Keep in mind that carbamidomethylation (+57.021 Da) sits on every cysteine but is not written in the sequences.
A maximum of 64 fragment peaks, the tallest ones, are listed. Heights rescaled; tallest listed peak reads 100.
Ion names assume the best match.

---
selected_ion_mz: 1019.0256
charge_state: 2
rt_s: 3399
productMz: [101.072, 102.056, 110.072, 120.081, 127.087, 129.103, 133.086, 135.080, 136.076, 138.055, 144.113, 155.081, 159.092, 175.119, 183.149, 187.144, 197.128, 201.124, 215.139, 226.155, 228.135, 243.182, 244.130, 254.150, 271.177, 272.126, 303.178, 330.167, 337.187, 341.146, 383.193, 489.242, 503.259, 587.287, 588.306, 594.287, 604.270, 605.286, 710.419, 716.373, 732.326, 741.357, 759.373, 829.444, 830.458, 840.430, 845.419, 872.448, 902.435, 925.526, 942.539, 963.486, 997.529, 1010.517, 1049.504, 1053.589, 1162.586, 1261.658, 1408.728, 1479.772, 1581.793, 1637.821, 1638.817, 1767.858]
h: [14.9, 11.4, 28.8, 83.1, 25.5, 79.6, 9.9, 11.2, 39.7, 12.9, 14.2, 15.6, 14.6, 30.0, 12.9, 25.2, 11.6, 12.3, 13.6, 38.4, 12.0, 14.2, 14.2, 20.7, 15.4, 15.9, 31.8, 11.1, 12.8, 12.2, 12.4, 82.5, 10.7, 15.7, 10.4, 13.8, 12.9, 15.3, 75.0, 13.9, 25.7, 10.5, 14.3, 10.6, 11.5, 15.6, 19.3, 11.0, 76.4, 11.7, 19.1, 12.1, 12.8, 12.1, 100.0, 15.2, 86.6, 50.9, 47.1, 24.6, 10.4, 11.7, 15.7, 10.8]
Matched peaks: 175.119 is y1; 303.178 is y2; 489.242 is y4; 604.270 is y5; 732.326 is y6; 845.419 is y7; 902.435 is y8; 1049.504 is y9; 1162.586 is y10; 1261.658 is y11; 1408.728 is y12; 1479.772 is y13; 1637.821 is y15; 271.177 is b2; 254.150 is b2-17; 383.193 is b3-17; 759.373 is b7-17; 588.306 is b11-17^2; 144.113 is a1; 243.182 is a2; 1010.517 is precursor-17^2; 101.072 is imm. Q; 102.056 is imm. E; 120.081 is imm. F; 1638.817 is y15 M+1
Leading candidate: K[+43.0058]VEGTAFVIFGIQDGEQR
How sure: 0.60
Other contenders: [+43.0058]-KVEGTAFVIFGIQDGEQR, 0.20

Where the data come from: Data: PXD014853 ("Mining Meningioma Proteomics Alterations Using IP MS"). The specimen is from Homo sapiens. The sample: material: brain tumor tissue lysate; treatment: immunoprecipitation with anti-ANXA2 antibody; extract: ANXA2 immunoprecipitate, SDS-PAGE separated. Peptides were generated by digestion with trypsin. Instrument: Q Exactive, HCD.